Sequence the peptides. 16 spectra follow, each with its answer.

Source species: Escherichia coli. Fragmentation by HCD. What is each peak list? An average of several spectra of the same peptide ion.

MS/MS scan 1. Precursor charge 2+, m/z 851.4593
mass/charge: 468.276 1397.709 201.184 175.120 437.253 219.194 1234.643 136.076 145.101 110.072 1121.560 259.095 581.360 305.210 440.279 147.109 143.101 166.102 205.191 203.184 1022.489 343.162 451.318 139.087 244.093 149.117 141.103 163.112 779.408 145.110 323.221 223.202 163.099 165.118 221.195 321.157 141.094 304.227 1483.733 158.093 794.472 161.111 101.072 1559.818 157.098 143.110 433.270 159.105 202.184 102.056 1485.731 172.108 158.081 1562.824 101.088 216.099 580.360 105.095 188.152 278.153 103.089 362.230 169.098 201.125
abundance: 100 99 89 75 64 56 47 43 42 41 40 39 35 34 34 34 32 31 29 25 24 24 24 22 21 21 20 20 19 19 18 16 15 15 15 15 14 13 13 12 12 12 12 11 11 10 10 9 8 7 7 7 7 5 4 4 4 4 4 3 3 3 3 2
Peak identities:
175.120: y1 +R
437.253: y3 +VY
779.408: y6 +VQD
1022.489: y8 +NE
1121.560: y9 +V
1234.643: y10 +I
468.276: b1 +(itraq8)-Y
581.360: b2 +I
794.472: b4 +VN
158.093: y1-NH3
321.157: y2-NH3
440.279: a1
343.162: int VNE
101.072: imm. Q
102.056: imm. E
136.076: imm. Y
305.210: whole tag
Proposed peptide: (itraq8)-YIVNEVQDVYR
Chance of being right: 0.99
From protein: DNA-directed RNA polymerase subunit beta' (rpoC, P0A8T7)

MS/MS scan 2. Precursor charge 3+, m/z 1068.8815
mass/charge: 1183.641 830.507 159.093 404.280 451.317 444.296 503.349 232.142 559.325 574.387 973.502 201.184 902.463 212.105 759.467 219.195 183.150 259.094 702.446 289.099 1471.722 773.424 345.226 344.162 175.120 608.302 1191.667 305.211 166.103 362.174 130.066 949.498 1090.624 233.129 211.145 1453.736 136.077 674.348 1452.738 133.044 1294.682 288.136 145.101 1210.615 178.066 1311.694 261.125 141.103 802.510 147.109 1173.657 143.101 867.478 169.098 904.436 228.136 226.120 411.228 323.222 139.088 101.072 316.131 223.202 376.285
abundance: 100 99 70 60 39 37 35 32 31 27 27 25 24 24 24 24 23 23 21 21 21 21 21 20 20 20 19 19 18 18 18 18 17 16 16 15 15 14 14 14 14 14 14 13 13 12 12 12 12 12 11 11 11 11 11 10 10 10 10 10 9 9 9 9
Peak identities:
175.120: y1 +R
232.142: y2 +G
345.226: y3 +L
444.296: y4 +V
559.325: y5 +D
674.348: y6 +D
773.424: y7 +V
902.463: y8 +E
973.502: y9 +A
1183.641: y11 +PL
1311.694: y12 +Q
1471.722: y13 +C(cam)
404.280: b1 +(itraq8)-V
503.349: b2 +V
574.387: b3 +A
702.446: b4 +Q
759.467: b5 +G
830.507: b6 +A
1090.624: b8 +PY
1191.667: b9 +T
1294.682: y12-NH3
1453.736: y13-H2O
1173.657: b9-H2O
376.285: a1
802.510: a6
141.103: int AP-CO
169.098: int AP
183.150: int PL-CO
211.145: int PL
226.120: int QP
228.136: int NL
233.129: int PY-CO
261.125: int PY
288.136: int TW
289.099: int C(cam)Q
316.131: int WE
344.162: int PYT-H2O
362.174: int PYT
411.228: int PLAE
101.072: imm. Q
133.044: imm. C(cam)
136.077: imm. Y
159.093: imm. W
305.211: whole tag
Proposed peptide: (itraq8)-VVAQGAPYTWENLC(cam)QPLAEVDDVLGR
Chance of being right: 0.99
From protein: Oligopeptidase A (prlC, P27298)

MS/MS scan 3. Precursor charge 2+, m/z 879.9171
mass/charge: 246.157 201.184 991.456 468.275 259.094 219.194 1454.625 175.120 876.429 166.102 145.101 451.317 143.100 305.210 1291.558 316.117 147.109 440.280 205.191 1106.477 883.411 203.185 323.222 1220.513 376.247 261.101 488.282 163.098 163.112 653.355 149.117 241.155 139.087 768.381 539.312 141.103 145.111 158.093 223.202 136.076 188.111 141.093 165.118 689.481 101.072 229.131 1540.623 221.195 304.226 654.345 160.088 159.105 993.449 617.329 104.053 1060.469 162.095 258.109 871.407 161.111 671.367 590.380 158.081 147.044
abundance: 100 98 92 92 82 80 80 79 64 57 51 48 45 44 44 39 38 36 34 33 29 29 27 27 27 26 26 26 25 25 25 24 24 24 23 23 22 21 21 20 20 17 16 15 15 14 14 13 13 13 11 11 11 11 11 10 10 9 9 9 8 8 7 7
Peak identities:
175.120: y1 +R
246.157: y2 +A
488.282: y4 +LE
617.329: y5 +E
876.429: y7 +MQ
991.456: y8 +D
1106.477: y9 +N(deam)
1220.513: y10 +N
1291.558: y11 +A
468.275: b1 +(itraq8)-Y
539.312: b2 +A
653.355: b3 +N
768.381: b4 +N(deam)
883.411: b5 +D
158.093: y1-NH3
229.131: y2-NH3
440.280: a1
871.407: p-NH3(2+)
101.072: imm. Q
104.053: imm. M
136.076: imm. Y
305.210: whole tag
Proposed peptide: (itraq8)-YANN(deam)DMQELEAR
Chance of being right: 0.99
From protein: 2-amino-3-ketobutyrate coenzyme A ligase (kbl, P0AB77)

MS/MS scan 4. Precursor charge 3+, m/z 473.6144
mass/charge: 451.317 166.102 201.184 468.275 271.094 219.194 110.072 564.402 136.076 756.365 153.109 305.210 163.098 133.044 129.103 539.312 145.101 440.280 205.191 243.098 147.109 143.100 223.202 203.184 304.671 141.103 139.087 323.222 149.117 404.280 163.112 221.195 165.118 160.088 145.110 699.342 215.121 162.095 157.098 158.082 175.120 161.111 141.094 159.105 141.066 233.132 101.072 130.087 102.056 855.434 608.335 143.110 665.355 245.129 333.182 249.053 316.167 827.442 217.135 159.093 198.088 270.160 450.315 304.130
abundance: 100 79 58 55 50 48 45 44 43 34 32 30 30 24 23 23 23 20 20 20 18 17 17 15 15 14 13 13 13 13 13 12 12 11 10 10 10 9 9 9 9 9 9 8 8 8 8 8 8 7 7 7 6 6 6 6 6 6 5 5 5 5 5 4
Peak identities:
451.317: y1 +K(itraq8)
564.402: y2 +I
468.275: b1 +(itraq8)-Y
539.312: b2 +A
699.342: b3 +C(cam)
756.365: b4 +G
855.434: b5 +V
440.280: a1
827.442: a5
133.044: imm. C(cam)
136.076: imm. Y
305.210: whole tag
Proposed peptide: (itraq8)-YAC(cam)GVIK(itraq8)
Chance of being right: 0.99
From protein: Superoxide dismutase [Cu-Zn] (sodC, P0AGD1)

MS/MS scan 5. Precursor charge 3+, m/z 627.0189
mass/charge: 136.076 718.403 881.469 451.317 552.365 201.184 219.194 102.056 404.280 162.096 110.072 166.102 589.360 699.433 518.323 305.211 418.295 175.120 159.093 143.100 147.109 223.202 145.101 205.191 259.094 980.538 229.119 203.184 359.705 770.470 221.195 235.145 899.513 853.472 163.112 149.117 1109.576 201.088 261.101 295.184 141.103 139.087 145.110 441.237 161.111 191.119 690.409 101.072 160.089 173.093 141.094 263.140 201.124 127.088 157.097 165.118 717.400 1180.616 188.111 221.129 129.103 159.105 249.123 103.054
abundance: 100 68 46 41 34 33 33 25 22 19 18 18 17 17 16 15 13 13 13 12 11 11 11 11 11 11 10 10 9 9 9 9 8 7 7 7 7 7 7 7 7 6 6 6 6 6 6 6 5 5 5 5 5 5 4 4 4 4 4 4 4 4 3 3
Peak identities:
451.317: y1 +K(itraq8)
552.365: y2 +T
699.433: y3 +F
770.470: y4 +A
899.513: y5 +E
404.280: b1 +(itraq8)-V
518.323: b2 +N
589.360: b3 +A
718.403: b4 +E
881.469: b5 +Y
980.538: b6 +V
1109.576: b7 +E
1180.616: b8 +A
690.409: a4
853.472: a5
173.093: int AE-CO
201.088: int AE
201.124: int VE-CO
221.129: int FT-CO
229.119: int VE
235.145: int YV-CO
249.123: int FT
263.140: int YV
102.056: imm. E
136.076: imm. Y
305.211: whole tag
Proposed peptide: (itraq8)-VNAEYVEAFTK(itraq8)
Chance of being right: 0.99
From protein: ATP synthase subunit alpha (atpA, P0ABB0)

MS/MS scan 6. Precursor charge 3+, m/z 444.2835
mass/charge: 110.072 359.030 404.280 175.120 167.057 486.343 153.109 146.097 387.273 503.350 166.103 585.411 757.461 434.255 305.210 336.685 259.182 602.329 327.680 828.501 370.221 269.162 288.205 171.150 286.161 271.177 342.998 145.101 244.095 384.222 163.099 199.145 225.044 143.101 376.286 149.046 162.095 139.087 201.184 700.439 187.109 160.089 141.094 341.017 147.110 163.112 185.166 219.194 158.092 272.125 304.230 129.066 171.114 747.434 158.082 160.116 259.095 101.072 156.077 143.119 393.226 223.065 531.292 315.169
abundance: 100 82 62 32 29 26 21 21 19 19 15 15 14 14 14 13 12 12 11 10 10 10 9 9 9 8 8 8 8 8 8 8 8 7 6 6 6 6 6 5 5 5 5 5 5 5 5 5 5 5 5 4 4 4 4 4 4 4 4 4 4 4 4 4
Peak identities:
175.120: y1 +R
288.205: y2 +I
387.273: y3 +V
486.343: y4 +V
585.411: y5 +V
700.439: y6 +D
757.461: y7 +G
828.501: y8 +A
404.280: b1 +(itraq8)-V
503.350: b2 +V
158.092: y1-NH3
271.177: y2-NH3
376.286: a1
244.095: int AGD
272.125: int GDV
305.210: whole tag
Proposed peptide: (itraq8)-VVAGDVVVIR
Chance of being right: 0.99
From protein: Dihydroxy-acid dehydratase (ilvD, P05791)

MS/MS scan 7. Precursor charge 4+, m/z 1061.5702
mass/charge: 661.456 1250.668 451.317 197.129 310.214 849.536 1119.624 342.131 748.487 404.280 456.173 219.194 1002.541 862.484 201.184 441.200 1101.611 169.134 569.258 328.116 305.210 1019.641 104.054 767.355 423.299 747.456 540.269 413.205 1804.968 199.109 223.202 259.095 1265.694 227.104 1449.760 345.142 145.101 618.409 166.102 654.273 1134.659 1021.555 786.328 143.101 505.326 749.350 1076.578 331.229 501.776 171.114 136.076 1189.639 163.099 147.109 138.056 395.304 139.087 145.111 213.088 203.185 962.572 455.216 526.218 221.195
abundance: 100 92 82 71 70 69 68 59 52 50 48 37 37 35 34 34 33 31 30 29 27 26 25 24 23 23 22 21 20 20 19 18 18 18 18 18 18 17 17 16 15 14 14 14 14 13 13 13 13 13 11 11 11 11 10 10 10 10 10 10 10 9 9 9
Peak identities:
451.317: y1 +K(itraq8)
661.456: y3 +PI
331.229: y3(2+)
748.487: y4 +S
849.536: y5 +T
1019.641: y7 +GI
1134.659: y8 +D
1265.694: y9 +M
1804.968: y14
404.280: b1 +(itraq8)-V
505.326: b2 +T
618.409: b3 +L
747.456: b4 +E
862.484: b5 +D
1119.624: b8 +GTV
1250.668: b9 +M
1002.541: b7-H2O
1101.611: b8-H2O
169.134: int PV-CO
171.114: int GI
197.129: int PV
199.109: int PT
213.088: int PD
227.104: int PE
310.214: int LPV
328.116: int PDD
342.131: int PED
423.299: int LPVI
441.200: int PEDV
455.216: int LPED
456.173: int PDDQ
526.218: int PTPDD
540.269: int PEDVV
569.258: int PDDQL
654.273: int PTPDDQ
104.054: imm. M
305.210: whole tag
Proposed peptide: (itraq8)-VTLEDGTVMPTPDDQLPVILPEDVVMDGITSPIK(itraq8)
Chance of being right: 0.90
From protein: Leucine--tRNA ligase (leuS, P07813)

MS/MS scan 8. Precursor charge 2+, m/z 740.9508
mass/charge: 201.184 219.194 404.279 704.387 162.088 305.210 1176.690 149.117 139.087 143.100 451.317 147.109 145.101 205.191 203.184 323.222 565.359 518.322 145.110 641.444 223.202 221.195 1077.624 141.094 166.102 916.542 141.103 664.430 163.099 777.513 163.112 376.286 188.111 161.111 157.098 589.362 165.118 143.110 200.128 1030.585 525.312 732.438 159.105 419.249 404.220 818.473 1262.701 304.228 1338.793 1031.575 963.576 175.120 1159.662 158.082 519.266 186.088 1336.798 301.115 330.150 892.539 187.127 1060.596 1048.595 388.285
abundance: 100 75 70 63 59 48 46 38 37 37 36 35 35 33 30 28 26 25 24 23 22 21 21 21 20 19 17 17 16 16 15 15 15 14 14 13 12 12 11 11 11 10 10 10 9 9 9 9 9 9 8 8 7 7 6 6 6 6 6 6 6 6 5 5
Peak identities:
451.317: y1 +K(itraq8)
565.359: y2 +N
664.430: y3 +V
777.513: y4 +I
892.539: y5 +D
963.576: y6 +A
1077.624: y7 +N
404.279: b1 +(itraq8)-V
518.322: b2 +N
589.362: b3 +A
704.387: b4 +D
916.542: b6 +IV
1030.585: b7 +N
1060.596: y7-NH3
376.286: a1
732.438: p-NH3(2+)
301.115: int NAD
305.210: whole tag
1031.575: b7 iso1
Proposed peptide: (itraq8)-VNADIVNK(itraq8)
Chance of being right: 0.99
From protein: Methionine--tRNA ligase (metG, P00959)

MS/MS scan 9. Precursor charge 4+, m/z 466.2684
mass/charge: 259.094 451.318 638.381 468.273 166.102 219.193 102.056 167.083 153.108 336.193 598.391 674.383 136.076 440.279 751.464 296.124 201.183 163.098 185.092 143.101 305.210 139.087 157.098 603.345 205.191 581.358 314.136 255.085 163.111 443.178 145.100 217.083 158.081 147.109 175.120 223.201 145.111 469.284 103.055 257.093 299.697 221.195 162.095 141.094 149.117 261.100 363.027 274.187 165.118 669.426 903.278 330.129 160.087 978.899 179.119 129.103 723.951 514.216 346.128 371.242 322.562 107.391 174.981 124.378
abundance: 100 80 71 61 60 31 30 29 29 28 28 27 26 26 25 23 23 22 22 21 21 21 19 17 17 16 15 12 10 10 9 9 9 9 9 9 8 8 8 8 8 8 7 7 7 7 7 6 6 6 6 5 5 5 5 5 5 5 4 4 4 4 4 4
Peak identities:
451.318: y1 +K(itraq8)
598.391: y2 +F
299.697: y2(2+)
669.426: y3 +A
468.273: b1 +(itraq8)-Y
581.358: b2 +L
638.381: b3 +G
751.464: b4 +L
440.279: a1
296.124: int PSE-H2O
314.136: int PSE
330.129: int EEA
346.128: int SEE
443.178: int PSEE
514.216: int PSEEA
102.056: imm. E
136.076: imm. Y
305.210: whole tag
469.284: b1 iso1
Proposed peptide: (itraq8)-YLGLPSEEAFK(itraq8)
Chance of being right: 0.99
From protein: Thioredoxin reductase (trxB, P0A9P4)

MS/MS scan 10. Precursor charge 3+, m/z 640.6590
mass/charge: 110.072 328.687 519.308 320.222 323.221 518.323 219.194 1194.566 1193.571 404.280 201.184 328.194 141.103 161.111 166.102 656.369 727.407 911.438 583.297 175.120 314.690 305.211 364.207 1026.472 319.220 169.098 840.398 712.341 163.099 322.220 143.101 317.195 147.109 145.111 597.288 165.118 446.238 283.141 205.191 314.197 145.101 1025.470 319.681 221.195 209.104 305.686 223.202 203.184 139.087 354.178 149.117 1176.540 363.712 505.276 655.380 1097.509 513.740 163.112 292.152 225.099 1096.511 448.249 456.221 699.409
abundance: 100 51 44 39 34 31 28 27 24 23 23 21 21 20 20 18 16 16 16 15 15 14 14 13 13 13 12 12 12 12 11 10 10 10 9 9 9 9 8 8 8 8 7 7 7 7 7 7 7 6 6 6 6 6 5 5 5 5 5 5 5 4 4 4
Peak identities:
175.120: y1 +R
317.195: y3 +AA
446.238: y4 +E
583.297: y5 +H
292.152: y5(2+)
712.341: y6 +E
840.398: y7 +Q
911.438: y8 +A
456.221: y8(2+)
1025.470: y9 +N
1096.511: y10 +A
1193.571: y11 +P
597.288: y11(2+)
404.280: b1 +(itraq8)-V
519.308: b2 +N(deam)
656.369: b3 +H
328.687: b3(2+)
727.407: b4 +A
364.207: b4(2+)
448.249: b6(2+) +PA
505.276: b7(2+) +N
1176.540: y11-NH3
319.681: b3-H2O(2+)
699.409: a4
141.103: int AP-CO
169.098: int AP
209.104: int HA
283.141: int PAN
354.178: int APAN
110.072: imm. H
305.211: whole tag
1097.509: y10 iso1
1194.566: y11 iso1
Proposed peptide: (itraq8)-VN(deam)HAPANAQEHEAAR
Chance of being right: 0.99
From protein: Cell division protein ZipA (zipA, P77173)

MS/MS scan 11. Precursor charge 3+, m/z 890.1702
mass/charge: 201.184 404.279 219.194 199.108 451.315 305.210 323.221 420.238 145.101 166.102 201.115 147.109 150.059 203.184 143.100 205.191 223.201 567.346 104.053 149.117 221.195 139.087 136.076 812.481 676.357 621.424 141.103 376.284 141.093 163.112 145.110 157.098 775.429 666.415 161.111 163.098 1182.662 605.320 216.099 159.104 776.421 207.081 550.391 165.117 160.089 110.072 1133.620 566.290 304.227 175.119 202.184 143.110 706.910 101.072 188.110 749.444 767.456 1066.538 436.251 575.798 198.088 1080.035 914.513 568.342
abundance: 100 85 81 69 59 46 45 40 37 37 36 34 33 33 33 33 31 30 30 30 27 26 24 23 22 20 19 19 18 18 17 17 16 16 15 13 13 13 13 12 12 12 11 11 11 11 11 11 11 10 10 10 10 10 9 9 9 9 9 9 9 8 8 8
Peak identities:
451.315: y1 +K(itraq8)
550.391: y2 +V
621.424: y3 +A
706.910: y7(2+)
404.279: b1 +(itraq8)-V
567.346: b2 +Y
666.415: b3 +V
767.456: b4 +T
914.513: b5 +F
749.444: b4-H2O
376.284: a1
136.076: imm. Y
305.210: whole tag
568.342: b2 iso1
Proposed peptide: (itraq8)-VYVTFLNDK(itraq8)DEDAVK(itraq8)
Chance of being right: 0.99
From protein: 30S ribosome-binding factor (rbfA, P0A7G2)

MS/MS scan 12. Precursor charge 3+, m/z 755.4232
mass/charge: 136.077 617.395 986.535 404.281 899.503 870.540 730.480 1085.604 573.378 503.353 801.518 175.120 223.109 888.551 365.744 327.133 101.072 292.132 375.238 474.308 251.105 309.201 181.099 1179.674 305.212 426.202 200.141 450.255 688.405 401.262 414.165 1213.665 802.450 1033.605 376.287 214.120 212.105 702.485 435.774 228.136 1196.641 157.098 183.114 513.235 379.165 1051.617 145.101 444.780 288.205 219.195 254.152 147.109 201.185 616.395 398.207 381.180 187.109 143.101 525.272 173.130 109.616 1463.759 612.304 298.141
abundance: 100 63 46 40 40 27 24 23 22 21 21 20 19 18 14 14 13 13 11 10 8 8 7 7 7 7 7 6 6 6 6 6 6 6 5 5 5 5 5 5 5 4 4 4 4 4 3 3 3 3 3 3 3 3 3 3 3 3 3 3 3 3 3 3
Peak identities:
175.120: y1 +R
288.205: y2 +I
375.238: y3 +S
474.308: y4 +V
573.378: y5 +V
688.405: y6 +D
802.450: y7 +N
899.503: y8 +P
450.255: y8(2+)
986.535: y9 +S
1085.604: y10 +V
1213.665: y11 +Q
1463.759: y13 +SY
404.281: b1 +(itraq8)-V
503.353: b2 +V
617.395: b3 +N
730.480: b4 +I
801.518: b5 +A
888.551: b6 +S
1051.617: b7 +Y
1179.674: b8 +Q
1196.641: y11-NH3
870.540: b6-H2O
1033.605: b7-H2O
376.287: a1
702.485: a4
187.109: int VS
200.141: int NI-CO
212.105: int PN
214.120: int VN
223.109: int SY-CO
228.136: int NI
251.105: int SY
292.132: int YQ
327.133: int PND
379.165: int SYQ
398.207: int VSPN
414.165: int SPND
426.202: int PNDV
525.272: int PNDVV
612.304: int PNDVVS
101.072: imm. Q
136.077: imm. Y
305.212: whole tag
Proposed peptide: (itraq8)-VVNIASYQVSPNDVVSIR
Chance of being right: 0.99
From protein: Small ribosomal subunit protein uS4 (rpsD, P0A7V8)

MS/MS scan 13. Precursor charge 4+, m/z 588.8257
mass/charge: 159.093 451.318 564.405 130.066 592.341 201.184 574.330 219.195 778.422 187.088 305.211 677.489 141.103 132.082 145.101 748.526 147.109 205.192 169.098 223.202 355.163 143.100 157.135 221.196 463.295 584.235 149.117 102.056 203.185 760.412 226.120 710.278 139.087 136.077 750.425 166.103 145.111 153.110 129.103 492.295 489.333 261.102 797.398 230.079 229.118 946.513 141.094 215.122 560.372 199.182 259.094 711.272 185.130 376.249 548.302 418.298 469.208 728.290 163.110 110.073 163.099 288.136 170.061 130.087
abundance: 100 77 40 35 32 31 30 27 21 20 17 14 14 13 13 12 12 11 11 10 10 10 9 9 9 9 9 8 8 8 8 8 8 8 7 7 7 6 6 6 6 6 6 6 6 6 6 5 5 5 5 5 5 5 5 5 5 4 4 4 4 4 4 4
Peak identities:
451.318: y1 +K(itraq8)
564.405: y2 +L
677.489: y3 +L
748.526: y4 +A
592.341: b2 +(itraq8)-WT
778.422: b3 +W
946.513: b5 +PA
574.330: b2-H2O
760.412: b3-H2O
463.295: a1
750.425: a3
141.103: int PA-CO
157.135: int AL-CO
169.098: int PA
185.130: int AL
226.120: int PAG
230.079: int ND
288.136: int TW
355.163: int PAGE
469.208: int PAGEN
584.235: int PAGEND
102.056: imm. E
159.093: imm. W
305.211: whole tag
Proposed peptide: (itraq8)-WTWPAGENDGSVALLK(itraq8)
Chance of being right: 0.90
From protein: Phosphatidylserine decarboxylase proenzyme (psd, P0A8K1)

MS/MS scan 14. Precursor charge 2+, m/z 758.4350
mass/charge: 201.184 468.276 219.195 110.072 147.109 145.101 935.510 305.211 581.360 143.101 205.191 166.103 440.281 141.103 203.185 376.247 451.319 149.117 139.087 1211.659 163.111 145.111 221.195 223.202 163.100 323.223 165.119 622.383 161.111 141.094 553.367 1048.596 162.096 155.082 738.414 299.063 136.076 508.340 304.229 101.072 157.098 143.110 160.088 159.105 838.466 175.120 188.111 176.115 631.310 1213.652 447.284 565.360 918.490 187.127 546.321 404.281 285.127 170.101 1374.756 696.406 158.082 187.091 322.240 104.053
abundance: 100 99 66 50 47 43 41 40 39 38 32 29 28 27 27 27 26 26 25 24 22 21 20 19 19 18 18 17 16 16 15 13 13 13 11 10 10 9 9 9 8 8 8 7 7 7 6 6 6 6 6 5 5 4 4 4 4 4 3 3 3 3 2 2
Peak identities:
451.319: y1 +K(itraq8)
508.340: y2 +G
622.383: y3 +N
935.510: y6 +PTD
1048.596: y7 +L
468.276: b1 +(itraq8)-Y
581.360: b2 +L
918.490: y6-NH3
440.281: a1
553.367: a2
136.076: imm. Y
305.211: whole tag
Proposed peptide: (itraq8)-YLPTDNGK(itraq8)
Chance of being right: 0.99
From protein: Protein/nucleic acid deglycase 1 (hchA, P31658)

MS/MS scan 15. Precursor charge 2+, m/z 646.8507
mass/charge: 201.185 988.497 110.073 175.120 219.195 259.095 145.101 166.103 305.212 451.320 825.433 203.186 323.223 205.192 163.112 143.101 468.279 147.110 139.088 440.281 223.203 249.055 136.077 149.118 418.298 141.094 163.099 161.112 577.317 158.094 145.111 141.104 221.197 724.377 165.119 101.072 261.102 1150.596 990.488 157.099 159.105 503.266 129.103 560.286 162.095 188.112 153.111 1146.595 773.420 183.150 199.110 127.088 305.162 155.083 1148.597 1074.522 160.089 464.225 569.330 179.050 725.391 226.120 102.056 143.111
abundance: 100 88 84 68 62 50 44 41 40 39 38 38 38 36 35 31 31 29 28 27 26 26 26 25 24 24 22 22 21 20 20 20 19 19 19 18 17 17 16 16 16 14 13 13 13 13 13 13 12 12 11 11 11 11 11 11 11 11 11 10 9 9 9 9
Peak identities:
175.120: y1 +R
577.317: y5
724.377: y6 +F
825.433: y7 +T
468.279: b1 +(itraq8)-Y
569.330: b2 +T
773.420: b4 +FG
158.094: y1-NH3
305.162: y2-NH3
503.266: y4-NH3
560.286: y5-NH3
440.281: a1
136.077: imm. Y
305.212: whole tag
725.391: y6 iso1
Proposed peptide: (itraq8)-YTFGPTFR
Chance of being right: 0.99
From protein: Asparagine--tRNA ligase (asnS, P0A8M0)

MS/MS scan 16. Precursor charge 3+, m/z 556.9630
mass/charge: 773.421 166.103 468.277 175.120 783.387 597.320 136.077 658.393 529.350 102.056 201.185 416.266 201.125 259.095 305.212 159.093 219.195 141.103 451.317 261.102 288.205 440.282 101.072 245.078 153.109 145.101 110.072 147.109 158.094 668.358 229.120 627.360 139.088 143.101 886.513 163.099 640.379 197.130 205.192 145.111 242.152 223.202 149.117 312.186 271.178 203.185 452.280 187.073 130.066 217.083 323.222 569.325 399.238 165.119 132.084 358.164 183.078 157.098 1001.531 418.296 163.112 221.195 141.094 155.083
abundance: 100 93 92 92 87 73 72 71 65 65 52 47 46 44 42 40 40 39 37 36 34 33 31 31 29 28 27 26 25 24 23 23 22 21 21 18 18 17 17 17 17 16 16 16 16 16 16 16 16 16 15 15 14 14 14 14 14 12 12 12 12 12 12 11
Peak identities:
175.120: y1 +R
288.205: y2 +I
416.266: y3 +Q
529.350: y4 +L
658.393: y5 +E
773.421: y6 +D
886.513: y7 +L
1001.531: y8 +D
468.277: b1 +(itraq8)-Y
597.320: b2 +E
668.358: b3 +A
783.387: b4 +D
158.094: y1-NH3
271.178: y2-NH3
399.238: y3-NH3
440.282: a1
569.325: a2
187.073: int AD
201.125: int DL-CO
217.083: int DE-CO
229.120: int DL
242.152: int LQ
245.078: int DE
358.164: int LDE
101.072: imm. Q
102.056: imm. E
136.077: imm. Y
305.212: whole tag
Proposed peptide: (itraq8)-YEADLDELQIR
Chance of being right: 0.99
From protein: Chromosome partition protein MukB (mukB, P22523)